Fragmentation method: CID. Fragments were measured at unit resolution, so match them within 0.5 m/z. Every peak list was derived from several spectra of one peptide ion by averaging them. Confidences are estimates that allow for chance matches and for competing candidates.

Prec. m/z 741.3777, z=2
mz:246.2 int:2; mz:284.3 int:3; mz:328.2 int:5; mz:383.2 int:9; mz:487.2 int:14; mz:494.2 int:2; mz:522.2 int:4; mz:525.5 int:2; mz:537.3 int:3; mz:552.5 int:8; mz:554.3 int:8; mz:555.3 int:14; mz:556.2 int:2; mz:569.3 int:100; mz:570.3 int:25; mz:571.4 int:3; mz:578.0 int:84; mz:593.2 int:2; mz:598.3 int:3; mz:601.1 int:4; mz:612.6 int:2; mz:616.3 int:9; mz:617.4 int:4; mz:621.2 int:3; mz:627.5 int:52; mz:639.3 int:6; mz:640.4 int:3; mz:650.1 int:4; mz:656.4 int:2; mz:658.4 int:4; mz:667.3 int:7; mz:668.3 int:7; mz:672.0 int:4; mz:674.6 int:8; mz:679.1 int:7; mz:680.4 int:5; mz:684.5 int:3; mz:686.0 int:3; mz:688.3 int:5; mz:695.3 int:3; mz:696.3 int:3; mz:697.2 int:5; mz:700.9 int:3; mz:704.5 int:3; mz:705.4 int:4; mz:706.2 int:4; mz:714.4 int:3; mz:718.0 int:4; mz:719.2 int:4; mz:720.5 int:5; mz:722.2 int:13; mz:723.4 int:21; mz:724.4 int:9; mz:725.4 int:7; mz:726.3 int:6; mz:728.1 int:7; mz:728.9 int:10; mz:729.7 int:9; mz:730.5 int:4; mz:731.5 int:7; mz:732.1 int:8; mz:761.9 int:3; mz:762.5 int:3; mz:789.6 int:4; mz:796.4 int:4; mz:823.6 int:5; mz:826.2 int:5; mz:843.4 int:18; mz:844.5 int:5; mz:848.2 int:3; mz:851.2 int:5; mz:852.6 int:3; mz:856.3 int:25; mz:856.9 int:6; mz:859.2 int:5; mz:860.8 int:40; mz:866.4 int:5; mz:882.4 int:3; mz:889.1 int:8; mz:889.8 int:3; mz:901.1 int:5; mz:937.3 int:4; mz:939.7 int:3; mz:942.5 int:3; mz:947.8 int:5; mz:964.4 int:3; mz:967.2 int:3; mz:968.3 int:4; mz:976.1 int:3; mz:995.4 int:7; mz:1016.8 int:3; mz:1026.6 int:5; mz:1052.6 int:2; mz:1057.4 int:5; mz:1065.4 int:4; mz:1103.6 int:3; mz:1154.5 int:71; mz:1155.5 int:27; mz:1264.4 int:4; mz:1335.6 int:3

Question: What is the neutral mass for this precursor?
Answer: It comes to 1480.741 Da, via (m/z − 1.00728) × 2.

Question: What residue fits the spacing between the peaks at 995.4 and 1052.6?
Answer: With a residue mass of 57.0, glycine (G) matches the gap of 57.2.

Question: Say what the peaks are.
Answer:
ion	m/z
y11²⁺	578.0
y11	1154.5
y12²⁺	627.5
y11 iso1	1155.5
y8	843.4
y5	487.2
y6	616.3
p-H2O²⁺	732.1
b9	995.4
b6	639.3
b3	328.2
y10	1057.4
y8 iso1	844.5
b8	866.4
y6 iso1	617.4
b5-H2O	522.2
b6-H2O	621.2
b6 iso1	640.4
y9	942.5
y6-H2O	598.3
b13	1335.6
b10	1052.6

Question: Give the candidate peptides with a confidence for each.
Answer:
- IDVPDVNIEGPDAK, probability 0.99